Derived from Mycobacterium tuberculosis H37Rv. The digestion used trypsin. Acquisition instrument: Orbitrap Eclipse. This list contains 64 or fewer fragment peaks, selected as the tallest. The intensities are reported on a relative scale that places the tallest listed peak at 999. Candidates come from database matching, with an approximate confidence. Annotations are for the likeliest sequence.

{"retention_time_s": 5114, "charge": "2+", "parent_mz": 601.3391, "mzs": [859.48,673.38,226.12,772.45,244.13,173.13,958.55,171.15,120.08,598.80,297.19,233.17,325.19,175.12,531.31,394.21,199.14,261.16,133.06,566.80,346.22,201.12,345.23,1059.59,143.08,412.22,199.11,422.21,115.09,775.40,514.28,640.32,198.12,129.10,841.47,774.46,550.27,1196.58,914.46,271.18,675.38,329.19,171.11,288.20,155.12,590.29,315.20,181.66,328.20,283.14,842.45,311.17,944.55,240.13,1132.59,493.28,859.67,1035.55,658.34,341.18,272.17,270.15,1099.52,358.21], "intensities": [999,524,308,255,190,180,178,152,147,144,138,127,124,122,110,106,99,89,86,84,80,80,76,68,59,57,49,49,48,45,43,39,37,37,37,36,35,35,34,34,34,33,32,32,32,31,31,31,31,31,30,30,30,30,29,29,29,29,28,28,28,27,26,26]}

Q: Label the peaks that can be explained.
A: 115.09 a2 | 143.08 b2 | 171.11 int(VA) | 173.13 int(TV-CO) | 175.12 y1 | 201.12 int(TV) | 226.12 b3-H2O | 244.13 b3 | 271.18 y2-NH3 | 288.20 y2 | 325.19 b4-H2O | 328.20 y3-NH3 | 329.19 int(SVAA) | 345.23 y3 | 412.22 b5-H2O | 514.28 y4-NH3 | 531.31 y4 | 673.38 y6 | 772.45 y7 | 841.47 y8-H2O | 842.45 y8-NH3 | 859.48 y8 | 958.55 y9 | 1059.59 y10

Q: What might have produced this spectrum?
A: AATVSVAAWGIR
Probability: 99%
Probable co-eluting peptide: VVFLFPGQGAQHVGM[Oxidation]AK (3+), giving 199.14 b2 | 346.22 b3 | 422.21 y4 | 658.34 y6 | 914.46 y9 | 1196.58 y12